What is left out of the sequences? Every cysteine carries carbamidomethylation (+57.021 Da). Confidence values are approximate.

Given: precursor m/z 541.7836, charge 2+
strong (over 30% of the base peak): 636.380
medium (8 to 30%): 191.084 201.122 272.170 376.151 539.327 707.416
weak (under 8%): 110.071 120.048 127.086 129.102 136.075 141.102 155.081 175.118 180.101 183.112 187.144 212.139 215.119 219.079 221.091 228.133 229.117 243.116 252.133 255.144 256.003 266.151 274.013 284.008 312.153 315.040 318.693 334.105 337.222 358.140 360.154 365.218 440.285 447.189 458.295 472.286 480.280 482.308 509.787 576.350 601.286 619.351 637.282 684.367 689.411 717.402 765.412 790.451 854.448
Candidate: DLM[Oxidation]APGPLPR
Match probability: 99%
Alternative assignments: nothing close
Calculated monoisotopic mass: 1081.5590 Da | Intensity explained: 78% | Bonds covered: 7 of 9 | Species: Homo sapiens | Precursor neutral mass: 1081.553 Da
Peak annotations: 175.118 = y1; 272.170 = y2; 482.308 = y4; 539.327 = y5; 636.380 = y6; 318.693 = y6^2; 707.416 = y7; 854.448 = y8; 229.117 = b2; 376.151 = b3; 447.189 = b4; 255.144 = y2-17; 619.351 = y6-17; 790.451 = y8-64; 312.153 = b3-64; 358.140 = b3-18; 201.122 = a2; 509.787 = prec-64^2; 127.086 = int. PG-28; 155.081 = int. PG; 191.084 = int. M[Oxidation]A-28; 219.079 = int. M[Oxidation]A; 252.133 = int. PGP; 365.218 = int. PGPL

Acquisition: The analysed material came from Homo sapiens. Note that fragmentation was by HCD.